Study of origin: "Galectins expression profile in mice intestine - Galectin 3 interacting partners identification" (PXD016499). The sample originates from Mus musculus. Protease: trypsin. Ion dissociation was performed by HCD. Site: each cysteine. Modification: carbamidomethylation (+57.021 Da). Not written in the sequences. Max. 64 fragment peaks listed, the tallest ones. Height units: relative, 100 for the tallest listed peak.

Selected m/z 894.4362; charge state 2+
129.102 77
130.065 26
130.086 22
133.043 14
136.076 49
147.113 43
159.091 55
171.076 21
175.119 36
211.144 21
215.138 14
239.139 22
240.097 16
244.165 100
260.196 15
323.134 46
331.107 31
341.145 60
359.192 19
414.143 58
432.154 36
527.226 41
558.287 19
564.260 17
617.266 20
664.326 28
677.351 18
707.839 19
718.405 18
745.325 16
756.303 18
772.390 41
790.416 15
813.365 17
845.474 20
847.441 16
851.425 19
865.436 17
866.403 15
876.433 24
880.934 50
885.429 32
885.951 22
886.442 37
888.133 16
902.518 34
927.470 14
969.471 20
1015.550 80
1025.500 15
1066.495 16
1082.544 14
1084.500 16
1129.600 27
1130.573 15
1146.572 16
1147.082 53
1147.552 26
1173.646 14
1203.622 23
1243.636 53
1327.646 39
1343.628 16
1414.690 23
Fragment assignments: {"y(2)": 244.165, "y(9)": 1015.550, "y(1)-H2O": 129.102, "b(4)-H2O": 414.143, "y(11)": 1243.636, "y(1)": 147.113, "b(5)-H2O": 527.226, "b(4)": 432.154, "parent-H2O^2": 885.429, "b(3)": 331.107, "y(10)": 1129.600, "y(1)-NH3": 130.086, "b(2)": 171.076, "y(3)": 359.192, "y(6)": 718.405, "b(7)-NH3": 756.303, "imm(C(cam))": 133.043}
Putative IDs:
1. [Delta:H(2)C(2)]-SGCTINNPAEFIVDPK, 0.85
Monoisotopic mass: 1786.8560 Da
Precursor mass error: +1.0 ppm
Intensity explained: 37%
Cleavages seen: 10 of 15
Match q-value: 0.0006
Protein's organism: Mus musculus
Neutral mass: 1786.858 Da
Residues the ladder does not order: S1-G2, P8-E10, F11-V13